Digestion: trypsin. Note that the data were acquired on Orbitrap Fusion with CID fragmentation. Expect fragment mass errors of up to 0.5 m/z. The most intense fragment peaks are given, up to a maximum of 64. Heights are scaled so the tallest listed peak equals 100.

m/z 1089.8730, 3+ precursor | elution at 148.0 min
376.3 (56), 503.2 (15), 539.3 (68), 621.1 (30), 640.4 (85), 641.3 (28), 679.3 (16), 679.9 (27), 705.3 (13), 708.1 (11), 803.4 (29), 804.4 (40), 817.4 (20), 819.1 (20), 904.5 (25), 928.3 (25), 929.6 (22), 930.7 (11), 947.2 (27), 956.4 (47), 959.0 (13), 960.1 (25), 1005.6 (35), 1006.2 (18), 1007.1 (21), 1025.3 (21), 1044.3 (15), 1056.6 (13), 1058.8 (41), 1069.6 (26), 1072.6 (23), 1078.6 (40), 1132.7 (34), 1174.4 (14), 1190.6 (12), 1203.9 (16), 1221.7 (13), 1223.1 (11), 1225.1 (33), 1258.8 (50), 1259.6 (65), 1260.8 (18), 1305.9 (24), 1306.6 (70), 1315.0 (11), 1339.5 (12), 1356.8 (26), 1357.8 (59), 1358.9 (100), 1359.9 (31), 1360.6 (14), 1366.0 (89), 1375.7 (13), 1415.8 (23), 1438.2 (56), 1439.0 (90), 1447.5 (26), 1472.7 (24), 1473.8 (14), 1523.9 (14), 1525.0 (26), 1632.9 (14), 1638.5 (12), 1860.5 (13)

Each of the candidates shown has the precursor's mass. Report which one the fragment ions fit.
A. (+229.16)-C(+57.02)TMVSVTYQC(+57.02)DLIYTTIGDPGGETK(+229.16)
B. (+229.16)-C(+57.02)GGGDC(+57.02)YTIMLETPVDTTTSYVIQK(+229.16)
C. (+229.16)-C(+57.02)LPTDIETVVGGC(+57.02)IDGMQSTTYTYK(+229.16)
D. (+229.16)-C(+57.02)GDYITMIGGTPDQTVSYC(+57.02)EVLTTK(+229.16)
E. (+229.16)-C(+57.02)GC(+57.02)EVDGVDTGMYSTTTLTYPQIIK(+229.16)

(+229.16)-C(+57.02)LPTDIETVVGGC(+57.02)IDGMQSTTYTYK(+229.16), listed as C. The b and y ions that match come to 4 for A, 1 for B, 15 for C, 1 for D and 4 for E.

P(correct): 99%
Assignments: {"y1": 376.3, "b2 or y6 2+": 503.2, "y2": 539.3, "y3": 640.4, "y3 isotope": 641.3, "b11 2+": 708.1, "y4": 803.4, "y12 2+": 819.1, "y5": 904.5, "b6": 929.6, "y15-H2O 2+": 947.2, "y15 2+": 956.4, "b16 2+": 959.0, "y6": 1005.6, "b7": 1058.8, "b9": 1258.8, "b22-H2O 2+": 1305.9, "b22 2+": 1315.0, "b10": 1357.8, "y11": 1523.9}